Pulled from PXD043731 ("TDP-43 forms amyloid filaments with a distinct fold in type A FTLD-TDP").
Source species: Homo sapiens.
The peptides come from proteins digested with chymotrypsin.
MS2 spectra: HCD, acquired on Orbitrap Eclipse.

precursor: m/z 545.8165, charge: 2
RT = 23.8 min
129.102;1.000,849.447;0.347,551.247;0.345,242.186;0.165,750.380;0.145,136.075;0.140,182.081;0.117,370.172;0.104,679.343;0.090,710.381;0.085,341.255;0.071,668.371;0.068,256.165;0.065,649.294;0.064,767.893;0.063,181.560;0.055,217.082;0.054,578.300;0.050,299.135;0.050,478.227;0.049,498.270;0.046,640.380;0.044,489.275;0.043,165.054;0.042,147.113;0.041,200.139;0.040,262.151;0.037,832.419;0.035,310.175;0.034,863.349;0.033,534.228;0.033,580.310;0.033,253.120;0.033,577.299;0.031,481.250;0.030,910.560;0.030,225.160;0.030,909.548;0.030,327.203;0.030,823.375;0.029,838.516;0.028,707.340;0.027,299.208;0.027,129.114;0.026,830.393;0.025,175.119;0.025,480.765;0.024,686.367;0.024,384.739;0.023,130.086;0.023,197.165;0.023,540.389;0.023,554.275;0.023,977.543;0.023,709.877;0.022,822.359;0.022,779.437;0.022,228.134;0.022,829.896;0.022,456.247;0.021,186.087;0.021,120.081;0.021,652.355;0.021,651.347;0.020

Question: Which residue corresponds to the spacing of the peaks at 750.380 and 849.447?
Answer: Here the gap is 99.067, a match for valine (V) with its residue mass of 99.068.

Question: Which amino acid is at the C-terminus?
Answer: Residue: tyrosine (Y).

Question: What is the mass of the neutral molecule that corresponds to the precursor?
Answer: 1089.618 Da, i.e. (m/z − 1.00728) × 2.

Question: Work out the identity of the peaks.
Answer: 182.081 -> y1+ +Y, 253.120 -> y2+ +A, 551.247 -> y5+ +PSN, 679.343 -> y6+ +K, 750.380 -> y7+ +A, 849.447 -> y8+ +V, 977.543 -> y9+ +K, 489.275 -> y9++, 242.186 -> b2+ +LK, 341.255 -> b3+ +V, 540.389 -> b5+ +AK, 838.516 -> b8+ +PSN, 909.548 -> b9+ +A, 832.419 -> y8-NH3+, 480.765 -> y9-NH3++, 225.160 -> b2-NH3+, 299.135 -> internal-PSN, 299.208 -> internal-KVA, 370.172 -> internal-PSNA, 136.075 -> immonium Y

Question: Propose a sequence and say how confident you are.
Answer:
- LKVAKPSNAY - very high

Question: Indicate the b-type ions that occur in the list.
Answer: b2, b3, b5, b8 and b9.

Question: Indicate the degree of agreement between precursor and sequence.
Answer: The theoretical value, m/z 545.8164, yields a relative error of +0.2 ppm.